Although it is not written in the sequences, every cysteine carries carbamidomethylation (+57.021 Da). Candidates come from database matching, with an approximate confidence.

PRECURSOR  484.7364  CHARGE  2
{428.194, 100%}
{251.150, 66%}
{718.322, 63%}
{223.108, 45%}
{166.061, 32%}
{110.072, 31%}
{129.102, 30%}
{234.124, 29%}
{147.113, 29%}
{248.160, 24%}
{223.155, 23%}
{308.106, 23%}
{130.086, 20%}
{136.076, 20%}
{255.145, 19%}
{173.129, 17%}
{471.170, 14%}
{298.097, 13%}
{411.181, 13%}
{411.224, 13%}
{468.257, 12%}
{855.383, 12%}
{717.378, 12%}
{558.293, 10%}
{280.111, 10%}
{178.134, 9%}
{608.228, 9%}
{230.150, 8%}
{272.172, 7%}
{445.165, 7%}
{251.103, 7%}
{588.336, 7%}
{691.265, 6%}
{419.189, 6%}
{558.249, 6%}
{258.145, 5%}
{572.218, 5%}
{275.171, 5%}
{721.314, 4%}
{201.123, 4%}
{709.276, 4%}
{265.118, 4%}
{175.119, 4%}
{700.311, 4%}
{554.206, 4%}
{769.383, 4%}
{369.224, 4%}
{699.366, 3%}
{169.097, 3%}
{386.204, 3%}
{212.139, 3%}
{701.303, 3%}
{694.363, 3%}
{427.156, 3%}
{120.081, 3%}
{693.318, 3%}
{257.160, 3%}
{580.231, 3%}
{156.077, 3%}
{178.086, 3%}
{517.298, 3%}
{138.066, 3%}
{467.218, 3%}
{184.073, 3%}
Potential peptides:
- LHCFYTK	firm, 99%
PTMs: only the fixed ones | Formula: C45H65N11O11S | Calculated monoisotopic mass: 967.4586 Da | Share of listed intensity explained: 67% | Bonds covered: 6 of 6 | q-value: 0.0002 | Protein match: Ran protein binding protein (A0A0F7SEL9) | Protein's organism: Phaffia rhodozyma
Marked peaks: 428.19 -> y6++, 251.15 -> b2, 718.32 -> y5, 110.07 -> Imm-H, 129.10 -> y1-H2O, 147.11 -> y1, 248.16 -> y2, 223.16 -> a2, 308.11 -> int. CF, 130.09 -> y1-NH3, 136.08 -> Imm-Y, 471.17 -> int. CFY, 298.10 -> int. HC, 411.18 -> b3, 411.22 -> y3, 855.38 -> y6, 558.29 -> y4, 280.11 -> int. CF-CO, 608.23 -> int. HCFY, 230.15 -> y2-H2O, 445.17 -> int. HCF, 419.19 -> y6-H2O++, 558.25 -> b4, 572.22 -> int. CFYT, 721.31 -> b5, 265.12 -> int. YT, 700.31 -> y5-H2O, 701.30 -> y5-NH3, 120.08 -> Imm-F, 693.32 -> a5

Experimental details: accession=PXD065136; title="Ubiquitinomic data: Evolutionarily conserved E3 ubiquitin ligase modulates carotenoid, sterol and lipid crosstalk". The sample originates from Phaffia rhodozyma. Conditions of this sample: strain: CBS 6938; genotype: wild type; material: cells; time: 12 h culture; extract: K-ε-GG ubiquitin remnant peptide enrichment. Digestion enzyme: trypsin. MS/MS on Q Exactive HF-X, fragmentation by HCD.